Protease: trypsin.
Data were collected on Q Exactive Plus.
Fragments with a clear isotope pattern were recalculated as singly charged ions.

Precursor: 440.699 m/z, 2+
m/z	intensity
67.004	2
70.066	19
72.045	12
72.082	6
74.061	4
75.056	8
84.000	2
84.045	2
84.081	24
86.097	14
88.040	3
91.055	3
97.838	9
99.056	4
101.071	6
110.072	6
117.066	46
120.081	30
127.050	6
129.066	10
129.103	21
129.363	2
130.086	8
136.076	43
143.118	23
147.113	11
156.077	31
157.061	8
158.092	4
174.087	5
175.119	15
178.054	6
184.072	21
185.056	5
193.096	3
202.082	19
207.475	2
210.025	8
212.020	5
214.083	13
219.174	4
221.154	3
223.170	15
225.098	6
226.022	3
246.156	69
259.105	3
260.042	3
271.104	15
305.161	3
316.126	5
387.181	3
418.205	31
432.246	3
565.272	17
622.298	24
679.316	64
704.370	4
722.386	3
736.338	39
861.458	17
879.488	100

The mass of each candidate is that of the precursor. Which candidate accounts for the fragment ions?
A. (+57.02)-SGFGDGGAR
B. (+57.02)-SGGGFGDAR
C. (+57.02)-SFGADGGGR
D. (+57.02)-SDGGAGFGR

B, which is (+57.02)-SGGGFGDAR. Matching b and y ions: 5 for A, 10 for B, 2 for C and 2 for D.

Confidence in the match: 85%
Assignments: y2+ (246.156) | y7+ (679.316) | a1+ (117.066) | y8+ (736.338) | y4+ (418.205) | imm F (120.081) | y6+ (622.298) | b2-H2O+ (184.072) | b2+ (202.082) | y5+ (565.272) | y1+ (175.119) | b4+ (316.126) | a2+ (174.087) | y1-NH3+ (158.092) | imm D (88.040) | b3+ (259.105)